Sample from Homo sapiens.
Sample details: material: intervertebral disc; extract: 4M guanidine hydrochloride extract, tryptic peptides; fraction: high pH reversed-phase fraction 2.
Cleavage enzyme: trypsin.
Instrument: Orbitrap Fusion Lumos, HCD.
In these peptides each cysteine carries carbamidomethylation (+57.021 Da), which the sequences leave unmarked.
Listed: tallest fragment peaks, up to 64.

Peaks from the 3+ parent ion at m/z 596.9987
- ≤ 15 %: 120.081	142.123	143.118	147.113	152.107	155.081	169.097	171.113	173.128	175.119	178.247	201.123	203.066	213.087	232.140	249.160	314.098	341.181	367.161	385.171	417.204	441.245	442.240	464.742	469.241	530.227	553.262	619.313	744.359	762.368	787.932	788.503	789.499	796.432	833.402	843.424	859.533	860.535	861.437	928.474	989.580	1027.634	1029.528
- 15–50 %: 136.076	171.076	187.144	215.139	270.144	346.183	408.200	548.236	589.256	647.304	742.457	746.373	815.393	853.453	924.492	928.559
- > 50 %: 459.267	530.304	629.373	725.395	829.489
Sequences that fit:
#1 LTPGTEYVVSIVALNGR (prob. 99%)
Modifications: none
Elemental formula: C80H133N21O25
Theoretical neutral mass: 1787.9781 Da
Mass error: -2.2 ppm
Intensity explained: 57%
Bond coverage: 11 of 16
Taxon: Homo sapiens
Peptide ends: one end was not made by the enzyme
Annotation: y1 = 175.119 | y2 = 232.140 | y3 = 346.183 | y4 = 459.267 | y5 = 530.304 | y6 = 629.373 | y7 = 742.457 | y8 = 829.489 | y9 = 928.559 | y10 = 1027.634 | y15^2 = 787.932 | b2 = 215.139 | b7 = 762.368 | b8 = 861.437 | y4-NH3 = 442.240 | b7-H2O = 744.359 | b8-H2O = 843.424 | b10-H2O = 1029.528 | a2 = 187.144 | internal VA-CO = 143.118 | internal PG = 155.081 | internal VA = 171.113 | internal SI-CO = 173.128 | internal SI = 201.123 | internal PGTE = 385.171 | internal PGTEY = 548.236 | internal PGTEYV = 647.304 | Y immonium = 136.076